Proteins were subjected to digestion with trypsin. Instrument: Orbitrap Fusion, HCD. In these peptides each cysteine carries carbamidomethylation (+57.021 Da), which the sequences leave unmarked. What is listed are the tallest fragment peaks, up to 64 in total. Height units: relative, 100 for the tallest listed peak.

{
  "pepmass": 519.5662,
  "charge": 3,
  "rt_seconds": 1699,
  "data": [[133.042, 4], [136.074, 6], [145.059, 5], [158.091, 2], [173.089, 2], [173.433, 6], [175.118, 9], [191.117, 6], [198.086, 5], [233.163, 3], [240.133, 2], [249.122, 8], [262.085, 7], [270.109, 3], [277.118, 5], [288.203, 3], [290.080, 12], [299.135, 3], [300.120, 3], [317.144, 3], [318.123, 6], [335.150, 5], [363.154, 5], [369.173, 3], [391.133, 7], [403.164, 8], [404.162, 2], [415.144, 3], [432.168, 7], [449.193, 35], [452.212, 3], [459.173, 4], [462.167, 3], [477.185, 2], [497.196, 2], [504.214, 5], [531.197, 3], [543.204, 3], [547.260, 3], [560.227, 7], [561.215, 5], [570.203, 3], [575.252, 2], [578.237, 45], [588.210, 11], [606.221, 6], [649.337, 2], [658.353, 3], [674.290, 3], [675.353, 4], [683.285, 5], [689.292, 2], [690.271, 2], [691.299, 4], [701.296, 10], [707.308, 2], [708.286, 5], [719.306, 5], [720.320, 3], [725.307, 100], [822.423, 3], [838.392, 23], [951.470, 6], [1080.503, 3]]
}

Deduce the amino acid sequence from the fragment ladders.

From precursor m/z 519.5662 and charge 3+, the neutral mass comes to 1555.677 Da.

y series, C-terminal residue first, counted from water plus a proton (19.018):
y1 175.118: +156.100 = R
y2 335.150: +160.032 = C(+57.02)
y3 449.193: +114.043 = N
y4 578.237: +129.044 = E
y5 725.307: +147.070 = F
y6 838.392: +113.085 = L/I
y7 951.470: +113.078 = L/I
y8 1080.503: +129.033 = E
Delta (MH+ - last y): 476.18 = a gap that this step does not resolve

The b-ion series, read from the N-terminus, with a start of 1.007 (one proton):
b2 145.059: +144.052 = a mass that would fit G + S
b4 317.144: +172.085 = a mass that would fit A + T
b5 477.185: +160.041 = C(+57.02)
b6 606.221: +129.036 = E
b7 719.306: +113.085 = L/I

Partial sequence: [gap 144.052][gap 172.085]CELLFENCR. Each L may be isoleucine.

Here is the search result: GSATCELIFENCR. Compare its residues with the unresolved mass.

The gap of 144.052 is GS, calculated 144.053.
The gap of 172.085 is AT, calculated 172.085.
Calculated mass 1555.676 Da; observed 1555.677 Da.

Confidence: 99%
Assigned peaks: 133.042 is C(cam) immonium, 145.059 is b2, 158.091 is y1-NH3, 175.118 is y1, 198.086 is b3-H2O, 249.122 is int FE-CO, 262.085 is int TC, 277.118 is int FE, 290.080 is int CE, 299.135 is b4-H2O, 317.144 is b4, 318.123 is y2-NH3, 335.150 is y2, 363.154 is y5^2, 403.164 is int CEL, 432.168 is y3-NH3, 449.193 is y3, 459.173 is b5-H2O, 462.167 is int ATCE, 477.185 is b5, 504.214 is int TCEL, 560.227 is y4-H2O, 561.215 is y4-NH3, 578.237 is y4, 588.210 is b6-H2O, 606.221 is b6, 701.296 is b7-H2O, 708.286 is y5-NH3, 719.306 is b7, 725.307 is y5, 838.392 is y6, 951.470 is y7, 1080.503 is y8